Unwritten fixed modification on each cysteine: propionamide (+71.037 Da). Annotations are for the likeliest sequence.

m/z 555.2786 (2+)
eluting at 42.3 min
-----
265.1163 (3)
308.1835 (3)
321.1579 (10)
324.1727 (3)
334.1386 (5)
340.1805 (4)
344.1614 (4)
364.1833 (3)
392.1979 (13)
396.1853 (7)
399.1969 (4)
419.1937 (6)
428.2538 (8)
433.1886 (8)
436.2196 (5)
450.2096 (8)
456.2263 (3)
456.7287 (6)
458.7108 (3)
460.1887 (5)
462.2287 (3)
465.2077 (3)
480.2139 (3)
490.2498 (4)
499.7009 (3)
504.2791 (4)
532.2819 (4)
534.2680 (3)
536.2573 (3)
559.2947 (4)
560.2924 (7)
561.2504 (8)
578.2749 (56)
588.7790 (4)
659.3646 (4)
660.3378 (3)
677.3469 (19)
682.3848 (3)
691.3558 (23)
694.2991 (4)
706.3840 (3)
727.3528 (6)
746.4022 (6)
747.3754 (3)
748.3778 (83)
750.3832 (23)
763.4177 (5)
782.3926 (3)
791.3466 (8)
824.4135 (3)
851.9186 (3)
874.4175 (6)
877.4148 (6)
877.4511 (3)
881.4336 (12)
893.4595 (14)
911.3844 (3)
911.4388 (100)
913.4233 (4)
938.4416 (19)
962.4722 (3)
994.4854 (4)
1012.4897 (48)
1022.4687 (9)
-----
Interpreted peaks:
265.12 → internal TY
344.16 → b(3)-H2O
419.19 → b(4)
433.19 → y(3)-NH3
450.21 → y(3)
456.23 → y(7)++
504.28 → a(5)
532.28 → b(5)
561.25 → y(4)-NH3
578.27 → y(4)
660.34 → b(6)
691.36 → y(5)
748.38 → y(6)
911.44 → y(7)
994.49 → y(8)-H2O
1012.49 → y(8)
Peptide: PTYGLQCTR
Assignment confidence: 99%
Other candidates: none
Modifications: only the fixed ones
Formula: C47H76N14O15S
Theoretical neutral mass: 1108.5335 Da
Share of listed intensity explained: 56%
Bonds covered: 6 of 8
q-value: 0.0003
Source protein: Fatty acid synthase (FASN, P49327)
Residues: 2267-2275

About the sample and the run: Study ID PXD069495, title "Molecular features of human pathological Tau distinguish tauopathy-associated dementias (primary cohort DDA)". The sample was taken from Homo sapiens. Sample details: material: cerebral cortex; clinical group: chronic traumatic encephalopathy; extract: sarkosyl-insoluble fraction. The digestion used trypsin. The instrument in this experiment was timsTOF Pro.